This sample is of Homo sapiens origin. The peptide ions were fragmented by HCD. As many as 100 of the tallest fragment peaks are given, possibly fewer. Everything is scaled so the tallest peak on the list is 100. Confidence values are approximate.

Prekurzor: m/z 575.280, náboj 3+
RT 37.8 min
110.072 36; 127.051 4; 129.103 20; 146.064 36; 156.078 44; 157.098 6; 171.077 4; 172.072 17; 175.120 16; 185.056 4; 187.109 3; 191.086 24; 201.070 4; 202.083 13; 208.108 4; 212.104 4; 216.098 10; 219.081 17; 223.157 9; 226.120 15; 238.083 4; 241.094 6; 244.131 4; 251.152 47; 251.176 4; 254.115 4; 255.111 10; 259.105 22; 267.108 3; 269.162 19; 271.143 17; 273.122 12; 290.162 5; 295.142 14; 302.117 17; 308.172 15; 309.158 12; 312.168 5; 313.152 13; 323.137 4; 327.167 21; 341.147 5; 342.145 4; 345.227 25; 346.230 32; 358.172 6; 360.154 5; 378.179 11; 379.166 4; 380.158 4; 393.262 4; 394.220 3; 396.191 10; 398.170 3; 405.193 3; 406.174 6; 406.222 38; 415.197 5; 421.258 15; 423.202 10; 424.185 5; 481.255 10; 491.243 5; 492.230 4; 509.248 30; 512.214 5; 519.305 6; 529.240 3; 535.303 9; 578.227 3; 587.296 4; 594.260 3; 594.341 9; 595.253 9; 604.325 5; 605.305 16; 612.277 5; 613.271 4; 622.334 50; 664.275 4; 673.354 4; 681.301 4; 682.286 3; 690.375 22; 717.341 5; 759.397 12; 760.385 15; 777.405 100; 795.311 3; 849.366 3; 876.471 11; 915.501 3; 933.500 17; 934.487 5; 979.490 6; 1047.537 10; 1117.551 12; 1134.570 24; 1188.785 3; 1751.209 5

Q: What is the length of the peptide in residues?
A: It contains 17 residues.

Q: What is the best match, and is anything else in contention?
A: MSTNGVSNGVSNGLHLH
Est. probability: 99%

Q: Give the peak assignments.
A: {"y7": 777.41, "y2-H2O": 251.15, "y1": 156.08, "y3": 406.22, "immonium H": 110.07, "a2": 191.09, "y11": 1134.57, "y6": 690.38, "internal SNG": 259.11, "y2": 269.16, "b3-H2O": 302.12, "y9": 933.50, "internal NGV": 271.14, "b2": 219.08, "internal GLHL": 421.26, "internal GVS-H2O": 226.12, "internal GLH": 308.17, "y7-NH3": 760.39, "y11-NH3": 1117.55, "y7-H2O": 759.40, "internal TNG": 273.12, "y8": 876.47, "internal TNG-H2O": 255.11, "y10": 1047.54, "y4": 519.31, "internal SNG-H2O": 241.09, "internal NGVS": 358.17, "internal STNG": 360.15, "y6-NH3": 673.35, "internal GVS": 244.13, "b2-H2O": 201.07}

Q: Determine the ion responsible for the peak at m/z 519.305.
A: Peak at m/z 519.305, assigned y4: the last 4 residues (LHLH), charge 1+.